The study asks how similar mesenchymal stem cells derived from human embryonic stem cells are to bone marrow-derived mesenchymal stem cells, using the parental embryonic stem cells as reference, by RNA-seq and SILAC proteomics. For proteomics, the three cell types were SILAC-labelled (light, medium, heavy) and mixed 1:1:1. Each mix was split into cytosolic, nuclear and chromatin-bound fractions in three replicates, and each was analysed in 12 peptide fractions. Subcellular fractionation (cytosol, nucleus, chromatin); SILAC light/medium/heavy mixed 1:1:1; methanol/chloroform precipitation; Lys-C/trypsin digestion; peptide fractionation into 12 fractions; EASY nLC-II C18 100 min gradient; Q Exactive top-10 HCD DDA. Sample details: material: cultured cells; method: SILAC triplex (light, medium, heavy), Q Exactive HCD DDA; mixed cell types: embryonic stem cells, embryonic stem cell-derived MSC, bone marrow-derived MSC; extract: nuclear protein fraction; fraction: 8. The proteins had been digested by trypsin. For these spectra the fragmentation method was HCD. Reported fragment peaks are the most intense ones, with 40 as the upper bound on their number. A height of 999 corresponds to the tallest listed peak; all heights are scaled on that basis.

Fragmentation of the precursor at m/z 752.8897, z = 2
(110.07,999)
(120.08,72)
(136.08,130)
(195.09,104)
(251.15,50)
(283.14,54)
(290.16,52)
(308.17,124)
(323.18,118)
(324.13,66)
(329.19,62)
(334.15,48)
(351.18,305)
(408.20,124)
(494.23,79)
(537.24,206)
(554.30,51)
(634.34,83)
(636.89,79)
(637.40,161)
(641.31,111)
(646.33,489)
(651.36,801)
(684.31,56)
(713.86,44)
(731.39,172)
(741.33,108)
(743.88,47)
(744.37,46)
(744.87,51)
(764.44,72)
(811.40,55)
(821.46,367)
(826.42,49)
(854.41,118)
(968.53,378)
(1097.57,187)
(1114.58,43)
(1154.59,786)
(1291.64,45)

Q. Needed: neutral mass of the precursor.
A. First m/z − 1.00728, then × 2: 1503.765 Da.

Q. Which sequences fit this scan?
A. [Carbamyl]-GLHGEFGLPGPAGPR
Confidence in the match: 0.99

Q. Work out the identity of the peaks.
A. 110.07 [Imm-H], 120.08 [Imm-F], 195.09 [internal HG], 251.15 [internal LH], 308.17 [internal LHG], 323.18 [a3], 324.13 [internal HGE], 329.19 [y3], 351.18 [b3], 408.20 [b4], 537.24 [b5], 554.30 [y6], 634.34 [y7-NH3], 646.33 [y13++], 651.36 [y7], 684.31 [b6], 741.33 [b7], 743.88 [p-H2O++], 744.37 [p-NH3++], 744.87 [p-NH3++ iso1], 764.44 [y8], 821.46 [y9], 826.42 [a8], 854.41 [b8], 968.53 [y10], 1097.57 [y11], 1154.59 [y12], 1291.64 [y13]